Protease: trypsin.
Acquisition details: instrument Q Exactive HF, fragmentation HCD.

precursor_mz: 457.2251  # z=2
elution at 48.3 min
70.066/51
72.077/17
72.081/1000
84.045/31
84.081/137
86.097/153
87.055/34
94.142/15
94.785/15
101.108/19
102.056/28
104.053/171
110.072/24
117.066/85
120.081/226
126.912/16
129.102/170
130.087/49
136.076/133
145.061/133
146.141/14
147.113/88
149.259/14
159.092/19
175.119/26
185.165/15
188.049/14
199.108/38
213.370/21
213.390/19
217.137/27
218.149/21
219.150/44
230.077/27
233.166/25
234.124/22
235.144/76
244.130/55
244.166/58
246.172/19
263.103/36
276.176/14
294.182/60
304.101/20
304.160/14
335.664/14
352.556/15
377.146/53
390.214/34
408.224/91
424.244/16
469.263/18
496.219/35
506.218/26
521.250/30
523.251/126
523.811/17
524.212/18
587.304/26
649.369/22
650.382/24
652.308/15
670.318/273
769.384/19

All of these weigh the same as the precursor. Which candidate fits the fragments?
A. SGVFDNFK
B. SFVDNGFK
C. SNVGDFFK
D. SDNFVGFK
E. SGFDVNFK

A, which is SGVFDNFK. Matched ions (b and y): 10 for A, 2 for B, 2 for C, 2 for D and 6 for E.

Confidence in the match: very high, 99%
Fragment assignments:
* 72.08 = immonium V
* 84.08 = immonium K-NH3
* 87.06 = immonium N
* 101.11 = immonium K
* 117.07 = a2
* 120.08 = immonium F
* 129.10 = y1-H2O
* 130.09 = y1-NH3
* 145.06 = b2
* 147.11 = y1
* 230.08 = int(DN)
* 244.13 = b3
* 263.10 = int(FD)
* 294.18 = y2
* 335.66 = y5^2
* 377.15 = int(FDN)
* 390.21 = y3-H2O
* 408.22 = y3
* 506.22 = b5
* 523.25 = y4
* 524.21 = int(FDNF)
* 652.31 = y5-H2O
* 670.32 = y5
* 769.38 = y6